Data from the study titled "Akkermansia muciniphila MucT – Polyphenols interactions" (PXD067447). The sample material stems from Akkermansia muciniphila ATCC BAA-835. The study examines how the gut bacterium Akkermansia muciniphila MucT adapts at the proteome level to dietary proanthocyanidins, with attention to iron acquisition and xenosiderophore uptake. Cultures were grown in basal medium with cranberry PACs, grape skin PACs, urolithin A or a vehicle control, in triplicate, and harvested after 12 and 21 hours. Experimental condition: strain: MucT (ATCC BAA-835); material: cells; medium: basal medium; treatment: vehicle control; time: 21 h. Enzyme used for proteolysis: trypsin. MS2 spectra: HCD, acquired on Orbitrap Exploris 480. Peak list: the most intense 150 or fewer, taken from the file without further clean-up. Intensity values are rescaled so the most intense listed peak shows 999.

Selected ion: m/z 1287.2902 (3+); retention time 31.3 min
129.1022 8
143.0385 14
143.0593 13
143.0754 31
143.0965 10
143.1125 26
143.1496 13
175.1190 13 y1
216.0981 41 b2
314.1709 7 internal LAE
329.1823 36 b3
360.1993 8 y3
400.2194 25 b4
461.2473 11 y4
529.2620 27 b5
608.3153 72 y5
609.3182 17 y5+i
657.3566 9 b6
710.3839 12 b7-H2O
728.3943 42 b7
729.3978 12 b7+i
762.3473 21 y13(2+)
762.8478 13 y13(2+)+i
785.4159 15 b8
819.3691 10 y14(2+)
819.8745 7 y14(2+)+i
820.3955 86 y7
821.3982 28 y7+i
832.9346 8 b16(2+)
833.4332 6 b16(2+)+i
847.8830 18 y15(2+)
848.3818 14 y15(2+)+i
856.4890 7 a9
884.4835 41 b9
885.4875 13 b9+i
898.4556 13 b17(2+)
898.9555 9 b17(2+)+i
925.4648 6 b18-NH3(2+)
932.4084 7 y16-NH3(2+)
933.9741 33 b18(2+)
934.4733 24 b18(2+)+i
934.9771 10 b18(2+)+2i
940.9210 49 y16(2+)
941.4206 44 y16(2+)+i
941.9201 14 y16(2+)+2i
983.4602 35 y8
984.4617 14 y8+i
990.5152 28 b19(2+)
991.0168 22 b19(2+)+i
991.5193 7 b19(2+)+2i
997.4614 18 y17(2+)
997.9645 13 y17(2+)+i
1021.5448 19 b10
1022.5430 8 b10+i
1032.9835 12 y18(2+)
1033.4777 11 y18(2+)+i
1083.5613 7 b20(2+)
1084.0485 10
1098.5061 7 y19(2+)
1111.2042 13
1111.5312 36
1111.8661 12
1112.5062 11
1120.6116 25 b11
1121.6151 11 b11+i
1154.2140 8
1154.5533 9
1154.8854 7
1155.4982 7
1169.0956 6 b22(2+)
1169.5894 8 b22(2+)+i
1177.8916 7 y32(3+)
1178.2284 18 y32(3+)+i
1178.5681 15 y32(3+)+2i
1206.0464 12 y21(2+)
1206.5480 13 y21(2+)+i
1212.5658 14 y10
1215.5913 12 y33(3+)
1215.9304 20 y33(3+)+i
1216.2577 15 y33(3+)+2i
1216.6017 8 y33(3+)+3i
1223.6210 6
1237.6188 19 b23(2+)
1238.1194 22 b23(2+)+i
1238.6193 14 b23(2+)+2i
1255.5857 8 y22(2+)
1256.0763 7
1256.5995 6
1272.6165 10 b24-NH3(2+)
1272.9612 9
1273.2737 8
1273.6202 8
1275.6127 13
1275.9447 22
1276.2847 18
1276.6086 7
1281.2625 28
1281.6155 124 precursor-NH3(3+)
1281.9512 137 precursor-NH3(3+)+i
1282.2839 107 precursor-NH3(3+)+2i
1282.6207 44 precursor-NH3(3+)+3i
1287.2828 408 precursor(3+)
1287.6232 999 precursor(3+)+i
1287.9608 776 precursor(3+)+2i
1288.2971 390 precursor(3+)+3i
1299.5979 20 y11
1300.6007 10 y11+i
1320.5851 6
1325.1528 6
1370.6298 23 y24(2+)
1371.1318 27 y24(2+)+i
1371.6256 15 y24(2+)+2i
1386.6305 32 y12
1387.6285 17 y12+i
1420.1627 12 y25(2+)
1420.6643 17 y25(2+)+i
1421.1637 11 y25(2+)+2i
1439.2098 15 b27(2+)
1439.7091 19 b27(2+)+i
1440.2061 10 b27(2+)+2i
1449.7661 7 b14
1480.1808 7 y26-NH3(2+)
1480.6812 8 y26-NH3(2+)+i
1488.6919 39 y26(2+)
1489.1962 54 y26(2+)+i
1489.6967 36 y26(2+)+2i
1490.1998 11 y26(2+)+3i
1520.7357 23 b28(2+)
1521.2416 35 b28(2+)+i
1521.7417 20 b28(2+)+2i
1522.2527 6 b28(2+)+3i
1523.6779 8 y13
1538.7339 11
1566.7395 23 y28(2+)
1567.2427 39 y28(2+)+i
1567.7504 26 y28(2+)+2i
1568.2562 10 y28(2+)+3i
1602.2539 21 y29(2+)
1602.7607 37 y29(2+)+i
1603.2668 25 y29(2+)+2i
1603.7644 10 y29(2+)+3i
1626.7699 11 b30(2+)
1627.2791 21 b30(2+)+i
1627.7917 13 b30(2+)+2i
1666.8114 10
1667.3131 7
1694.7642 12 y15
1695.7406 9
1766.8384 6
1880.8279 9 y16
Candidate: SQLAEKAGVHVTEVTNMAIWGNHSSTQYPDFTNAR
Confidence in the match: 99%
Modifications: none
Calculated mass: 3858.8384 Da
Mass error: +2.7 ppm
Backbone bonds with an ion: 28 of 34
Protein: Malate dehydrogenase (mdh, B2UKY5)
Protein positions: 165-199
Protein's organism: Akkermansia muciniphila
Measured neutral mass: 3858.849 Da
Residues whose order the peaks leave open: S1-Q2, T12-E13, T15-N16, T26-Q27, P29-D30, N33-A34